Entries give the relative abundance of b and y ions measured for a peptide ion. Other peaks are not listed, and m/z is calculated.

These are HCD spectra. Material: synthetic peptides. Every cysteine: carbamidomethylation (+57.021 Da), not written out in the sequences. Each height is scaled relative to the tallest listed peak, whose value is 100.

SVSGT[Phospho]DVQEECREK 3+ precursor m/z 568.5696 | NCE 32
147.113 14 y1
187.108 71 b2
274.140 6 b3
276.155 5 y2
432.257 5 y3
489.719 11 y7++
512.175 7 b5
539.253 44 y8++
592.287 25 y4
596.767 30 y9++
715.784 7 y11++
721.330 33 y5
759.301 100 y12++
850.372 43 y6
978.431 57 y7
1077.499 16 y8
1192.526 9 y9

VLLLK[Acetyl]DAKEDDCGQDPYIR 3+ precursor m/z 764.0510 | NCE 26
175.119 10 y1
213.160 68 b2
274.663 3 y4++
288.203 3 y2
326.244 35 b3
439.328 6 b4
451.266 2 y3
504.732 6 y8++
548.319 100 y4
562.245 2 y9++
584.335 2 b10++
609.433 7 b5
641.848 3 b11++
663.346 25 y5
721.863 1 b12++
724.460 1 b6
748.328 8 y12++
783.846 18 y13++
791.405 8 y6
795.497 4 b7
841.360 42 y14++
848.426 22 y7
871.917 4 b15++
926.413 85 y15++
982.955 85 y16++
1008.457 16 y8
1039.497 90 y17++
1096.039 8 y18++
1123.484 7 y9
1167.662 3 b10
1238.511 6 y10
1282.689 6 b11
1367.553 7 y11

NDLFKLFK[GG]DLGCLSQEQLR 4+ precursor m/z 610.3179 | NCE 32
175.119 19 y1
230.077 38 b2
288.203 16 y2
337.185 3 y5++
343.161 34 b3
380.701 6 y6++
416.262 25 y3
490.230 7 b4
545.304 73 y4
618.325 8 b5
673.363 82 y5
703.377 5 b11++
731.409 16 b6
760.395 100 y6
783.393 7 b12++
873.479 23 y7
878.477 13 b7
1090.531 14 y9
1120.615 5 b8

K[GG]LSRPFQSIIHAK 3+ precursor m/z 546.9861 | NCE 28
147.113 10 y1
218.150 13 y2
355.209 7 y3
356.229 8 b2
422.245 3 b6++
443.261 3 b3
468.293 6 y4
486.275 9 b7++
520.798 6 y9++
529.791 15 b8++
586.333 7 b9++
598.849 6 y10++
599.362 4 b4
642.365 100 y11++
642.875 62 b10++
668.409 13 y6
698.907 28 y12++
711.404 8 b11++
746.923 8 b12++
796.468 4 y7
1284.742 4 b10

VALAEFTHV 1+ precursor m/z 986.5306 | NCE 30
171.113 7 b2
255.145 100 y2
284.197 15 b3
355.234 13 b4
356.193 58 y3
484.277 20 b5
503.261 28 y4
631.345 11 b6
632.304 16 y5
703.341 17 y6
732.393 9 b7
816.425 8 y7
869.452 20 b8
887.462 21 y8

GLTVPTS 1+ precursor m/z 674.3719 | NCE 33
171.113 22 b2
207.098 12 y2
272.160 51 b3
304.150 100 y3
371.229 3 b4
403.219 5 y4